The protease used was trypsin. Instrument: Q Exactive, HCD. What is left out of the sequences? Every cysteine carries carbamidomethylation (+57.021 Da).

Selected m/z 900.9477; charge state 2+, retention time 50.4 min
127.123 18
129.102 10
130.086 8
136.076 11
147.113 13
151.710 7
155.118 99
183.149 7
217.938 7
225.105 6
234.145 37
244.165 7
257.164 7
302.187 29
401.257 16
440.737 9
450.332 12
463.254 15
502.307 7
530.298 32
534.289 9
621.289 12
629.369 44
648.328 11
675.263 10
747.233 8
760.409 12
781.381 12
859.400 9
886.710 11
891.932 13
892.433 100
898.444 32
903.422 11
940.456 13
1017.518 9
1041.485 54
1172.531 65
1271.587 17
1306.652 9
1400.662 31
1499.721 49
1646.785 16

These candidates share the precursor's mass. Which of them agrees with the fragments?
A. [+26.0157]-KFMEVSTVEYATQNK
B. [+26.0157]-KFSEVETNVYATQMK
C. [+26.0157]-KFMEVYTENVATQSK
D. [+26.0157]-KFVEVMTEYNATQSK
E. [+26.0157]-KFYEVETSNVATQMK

Option: D; peptide: [+26.0157]-KFVEVMTEYNATQSK.

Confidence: high, 90%
Fragment annotation: 147.113 is y1, 234.145 is y2, 463.254 is y4, 534.289 is y5, 648.328 is y6, 940.456 is y8, 1041.485 is y9, 1172.531 is y10, 1271.587 is y11, 1400.662 is y12, 1499.721 is y13, 1646.785 is y14, 155.118 is b1, 302.187 is b2, 401.257 is b3, 530.298 is b4, 629.369 is b5, 760.409 is b6, 129.102 is y1-H2O, 130.086 is y1-NH3, 127.123 is a1, 502.307 is a4, 891.932 is precursor-H2O++, 892.433 is precursor-NH3++, 136.076 is immonium Y